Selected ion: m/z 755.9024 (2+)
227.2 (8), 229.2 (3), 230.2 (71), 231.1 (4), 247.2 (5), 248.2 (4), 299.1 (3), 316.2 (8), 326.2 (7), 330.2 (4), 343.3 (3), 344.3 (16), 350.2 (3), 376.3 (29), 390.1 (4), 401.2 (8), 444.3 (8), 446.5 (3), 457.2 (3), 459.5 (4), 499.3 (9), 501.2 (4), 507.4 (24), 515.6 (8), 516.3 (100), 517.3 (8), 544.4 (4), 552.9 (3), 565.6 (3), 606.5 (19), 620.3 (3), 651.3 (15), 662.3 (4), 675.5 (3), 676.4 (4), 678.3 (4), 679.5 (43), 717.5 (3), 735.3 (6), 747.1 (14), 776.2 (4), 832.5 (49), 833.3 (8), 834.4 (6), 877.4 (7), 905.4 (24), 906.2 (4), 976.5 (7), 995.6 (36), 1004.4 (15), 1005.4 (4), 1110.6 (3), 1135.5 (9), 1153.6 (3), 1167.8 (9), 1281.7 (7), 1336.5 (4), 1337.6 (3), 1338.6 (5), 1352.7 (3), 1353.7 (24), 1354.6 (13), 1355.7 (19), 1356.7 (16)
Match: [+229.1629]-NGDYPEVMK[+229.1629], very high, 99%
Modified residues: a TMT 6/10/11-plex tag on the N-terminus and a TMT 6/10/11-plex tag on K9
Calculated mass: 1509.7903 Da
Precursor error: -0.0 ppm
Backbone bonds with an ion: 7 of 8
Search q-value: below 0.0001
Protein match: Lactase/phlorizin hydrolase (Lct, F8VPT3)
Protein positions: 1639-1647
Organism: Mus musculus
Precursor neutral mass: 1509.790 Da
Residues the ladder does not order: P5-E6
Assigned peaks:
  316.2 a_1
  344.3 b_1
  376.3 y_1
  401.2 b_2
  499.3 b_3-NH3
  507.4 y_2
  516.3 b_3
  517.3 b_3 isotope
  606.5 y_3
  651.3 a_4
  662.3 b_4-NH3
  679.5 b_4
  717.5 y_4-H2O
  747.1 prec-H2O++
  832.5 y_5
  877.4 a_6
  905.4 b_6
  976.5 a_7
  995.6 y_6
  1004.4 b_7
  1005.4 b_7 isotope
  1110.6 y_7
  1135.5 b_8

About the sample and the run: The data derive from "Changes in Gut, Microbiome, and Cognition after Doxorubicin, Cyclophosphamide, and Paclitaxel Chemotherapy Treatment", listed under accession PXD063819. Sample from Mus musculus. Mice were treated with chemotherapy (doxorubicin, cyclophosphamide and paclitaxel) to relate intestinal inflammation, gut microbiome changes and cognitive changes. Proteins were quantified in one TMT multiplex combining treated and control samples, split into basic-pH super-fractions. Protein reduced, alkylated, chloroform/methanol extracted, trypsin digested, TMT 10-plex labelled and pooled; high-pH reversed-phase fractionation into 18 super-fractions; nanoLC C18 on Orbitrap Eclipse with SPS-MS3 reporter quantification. The proteins had been digested by trypsin. Spectrometer: Orbitrap Eclipse. The fragment scans are low resolution (about ±0.5 m/z).